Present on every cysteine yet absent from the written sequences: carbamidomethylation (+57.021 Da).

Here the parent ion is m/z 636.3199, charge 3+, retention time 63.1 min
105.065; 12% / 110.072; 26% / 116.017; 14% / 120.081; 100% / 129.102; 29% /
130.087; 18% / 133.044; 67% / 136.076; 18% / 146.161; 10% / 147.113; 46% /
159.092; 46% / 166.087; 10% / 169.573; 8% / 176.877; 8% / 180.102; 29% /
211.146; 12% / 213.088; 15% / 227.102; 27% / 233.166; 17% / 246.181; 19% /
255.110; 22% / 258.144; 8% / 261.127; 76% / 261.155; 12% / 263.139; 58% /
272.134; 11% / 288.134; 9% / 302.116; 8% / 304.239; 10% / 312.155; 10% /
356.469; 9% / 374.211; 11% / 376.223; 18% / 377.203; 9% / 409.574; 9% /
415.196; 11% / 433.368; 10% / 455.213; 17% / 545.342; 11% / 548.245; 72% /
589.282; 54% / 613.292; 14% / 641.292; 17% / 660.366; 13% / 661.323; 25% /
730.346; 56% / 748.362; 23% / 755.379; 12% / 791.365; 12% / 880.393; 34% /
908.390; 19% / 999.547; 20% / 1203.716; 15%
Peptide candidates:
* DRFEISCPELDWLVK (confidence 0.70)
* DRFEISCPELDWIVK (confidence 0.25)
Fragment annotation under the best match: {"y1": 147.11, "y2": 246.18, "y4": 545.34, "y5": 660.37, "y8": 999.55, "b2": 272.13, "b4": 548.25, "b5": 661.32, "b6": 748.36, "b7": 908.39, "y1-H2O": 129.10, "y1-NH3": 130.09, "b2-NH3": 255.11, "b6-H2O": 730.35, "a7": 880.39, "int. PE": 227.10, "int. LDW": 415.20, "int. PELD": 455.21, "int. PELDW": 641.29, "Imm-F": 120.08, "Imm-C(cam)": 133.04, "Imm-W": 159.09}

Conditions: Sample details: organism: Treponema pedis; material: cell pellet. Protease for the digest: trypsin. Acquisition was done on Q Exactive.